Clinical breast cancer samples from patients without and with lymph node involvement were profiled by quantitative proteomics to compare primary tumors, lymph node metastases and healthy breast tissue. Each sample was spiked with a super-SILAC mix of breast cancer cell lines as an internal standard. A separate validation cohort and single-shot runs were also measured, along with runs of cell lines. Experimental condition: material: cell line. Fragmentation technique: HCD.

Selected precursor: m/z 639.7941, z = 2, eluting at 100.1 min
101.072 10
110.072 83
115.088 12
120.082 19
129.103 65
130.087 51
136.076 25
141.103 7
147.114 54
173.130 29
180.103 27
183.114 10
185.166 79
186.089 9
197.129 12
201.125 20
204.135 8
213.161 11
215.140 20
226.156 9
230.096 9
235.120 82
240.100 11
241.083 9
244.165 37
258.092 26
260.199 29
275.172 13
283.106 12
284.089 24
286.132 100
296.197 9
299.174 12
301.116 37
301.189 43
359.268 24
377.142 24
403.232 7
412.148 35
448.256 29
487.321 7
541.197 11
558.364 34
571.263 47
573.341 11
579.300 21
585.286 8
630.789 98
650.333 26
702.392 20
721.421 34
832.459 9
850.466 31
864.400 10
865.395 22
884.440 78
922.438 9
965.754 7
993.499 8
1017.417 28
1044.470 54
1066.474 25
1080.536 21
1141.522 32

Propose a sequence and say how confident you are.
HPC(+57.02)YAAMFGPK, confident

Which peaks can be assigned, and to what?
630.789 [parent-18^2], 110.072 [imm(H)], 235.120 [b2], 884.440 [y8], 129.103 [y1-18], 147.114 [y1], 1044.470 [y9], 130.087 [y1-17], 571.263 [y10^2], 301.189 [y3], 244.165 [y2], 1141.522 [y10], 448.256 [y4], 1017.417 [b9-18], 650.333 [y6], 258.092 [int(PC(+57.02))], 136.076 [imm(Y)], 377.142 [b3-18], 579.300 [y5], 120.082 [imm(F)], 230.096 [int(PC(+57.02)-28)], 226.156 [y2-18]